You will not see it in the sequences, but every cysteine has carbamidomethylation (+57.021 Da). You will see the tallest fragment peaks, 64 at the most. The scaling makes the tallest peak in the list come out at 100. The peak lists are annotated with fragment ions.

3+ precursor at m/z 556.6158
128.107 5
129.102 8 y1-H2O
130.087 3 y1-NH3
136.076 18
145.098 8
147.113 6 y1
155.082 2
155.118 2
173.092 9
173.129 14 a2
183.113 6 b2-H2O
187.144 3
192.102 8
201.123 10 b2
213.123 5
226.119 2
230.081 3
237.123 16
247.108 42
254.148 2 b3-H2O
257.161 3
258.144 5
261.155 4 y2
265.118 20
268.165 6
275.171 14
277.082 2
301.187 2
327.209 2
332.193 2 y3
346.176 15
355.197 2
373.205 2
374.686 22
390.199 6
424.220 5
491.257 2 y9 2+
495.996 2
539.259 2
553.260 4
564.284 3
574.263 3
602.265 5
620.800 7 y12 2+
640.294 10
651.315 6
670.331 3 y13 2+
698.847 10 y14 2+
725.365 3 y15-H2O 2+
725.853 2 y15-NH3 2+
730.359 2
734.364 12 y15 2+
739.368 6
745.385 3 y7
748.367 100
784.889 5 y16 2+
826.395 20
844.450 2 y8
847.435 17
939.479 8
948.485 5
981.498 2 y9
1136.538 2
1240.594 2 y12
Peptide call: VTAGVGSDHVDLNAANK (prob. 99%)
Calculated monoisotopic mass: 1666.8275 Da
Bonds covered: 11 of 16
From protein: Formate dehydrogenase (AO090701000046, Q2U9F8)
Measured neutral mass: 1666.826 Da
Stretches of unproven order: G6-D8, D11-A14

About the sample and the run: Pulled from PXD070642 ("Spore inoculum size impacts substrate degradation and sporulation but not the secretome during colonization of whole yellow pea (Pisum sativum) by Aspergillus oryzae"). Organisms in this study: Lathyrus oleraceus and Aspergillus oryzae RIB40. Sample conditions: material: aqueous extract of colonized pea; time: 7 days; medium: whole yellow pea (solid-state fermentation). The digest was prepared with trypsin. Spectra were acquired on Orbitrap Exploris 480.